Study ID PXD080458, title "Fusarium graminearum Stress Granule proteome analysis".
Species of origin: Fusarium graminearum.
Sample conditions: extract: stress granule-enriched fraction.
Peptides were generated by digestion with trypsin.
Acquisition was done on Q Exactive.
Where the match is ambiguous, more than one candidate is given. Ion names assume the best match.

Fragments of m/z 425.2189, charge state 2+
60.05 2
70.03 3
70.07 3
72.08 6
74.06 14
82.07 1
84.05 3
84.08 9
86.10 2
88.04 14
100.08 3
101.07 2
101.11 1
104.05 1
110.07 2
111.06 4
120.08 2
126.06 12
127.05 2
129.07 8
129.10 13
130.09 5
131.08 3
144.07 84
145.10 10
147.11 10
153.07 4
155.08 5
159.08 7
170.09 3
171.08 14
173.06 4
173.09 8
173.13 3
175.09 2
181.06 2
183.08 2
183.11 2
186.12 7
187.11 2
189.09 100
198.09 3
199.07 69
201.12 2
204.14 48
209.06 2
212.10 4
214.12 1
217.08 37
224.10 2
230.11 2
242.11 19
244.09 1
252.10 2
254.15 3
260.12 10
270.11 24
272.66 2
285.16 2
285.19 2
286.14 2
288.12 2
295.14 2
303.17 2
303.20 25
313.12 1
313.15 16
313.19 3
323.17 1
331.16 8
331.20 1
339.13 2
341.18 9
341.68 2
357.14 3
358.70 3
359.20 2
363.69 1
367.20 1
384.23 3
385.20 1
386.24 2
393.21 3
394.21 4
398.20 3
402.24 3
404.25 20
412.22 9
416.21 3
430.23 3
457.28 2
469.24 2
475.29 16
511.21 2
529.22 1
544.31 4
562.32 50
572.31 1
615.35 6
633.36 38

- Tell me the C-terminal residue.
  The residue is lysine (K).

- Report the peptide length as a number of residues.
  Its length is 9 residues.

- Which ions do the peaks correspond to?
  - y1, 147.11
- y2, 204.14
- y3, 303.20
- y4, 404.25
- y5, 475.29
- y6, 562.32
- y7, 633.36
- b2, 217.08
- b3, 288.12
- y1-H2O, 129.10
- y1-NH3, 130.09
- y2-H2O, 186.12
- y2-NH3, 187.11
- y3-H2O, 285.19
- y4-H2O, 386.24
- y5-H2O, 457.28
- y6-H2O, 544.31
- y6-H2O++, 272.66
- y7-H2O, 615.35
- y8-H2O++, 358.70
- y8-NH3++, 359.20
- b2-H2O, 199.07
- b3-H2O, 270.11
- b4-H2O, 357.14
- b6-H2O, 529.22
- a1, 88.04
- a2, 189.09
- a3, 260.12
- precursor-H2O++, 416.21
- int. AS-CO, 131.08
- int. TA-CO, 145.10
- int. TA-H2O, 155.08
- int. AS, 159.08
- int. TA, 173.09
- int. TV-CO, 173.13
- int. TV-H2O, 183.11
- int. TV, 201.12
- int. ASA-H2O, 212.10
- int. ASA, 230.11
- int. TASA, 331.16
- immonium S, 60.05
- immonium V, 72.08
- immonium T, 74.06
- immonium K-NH3, 84.08
- immonium K, 101.11

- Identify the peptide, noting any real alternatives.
  DTASATVGK, probability 0.99

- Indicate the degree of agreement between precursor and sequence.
  Taking 425.2193 as the calculated m/z, the error equals -0.8 ppm.

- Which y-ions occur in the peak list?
  y1, y2, y3, y4, y5, y6 and y7.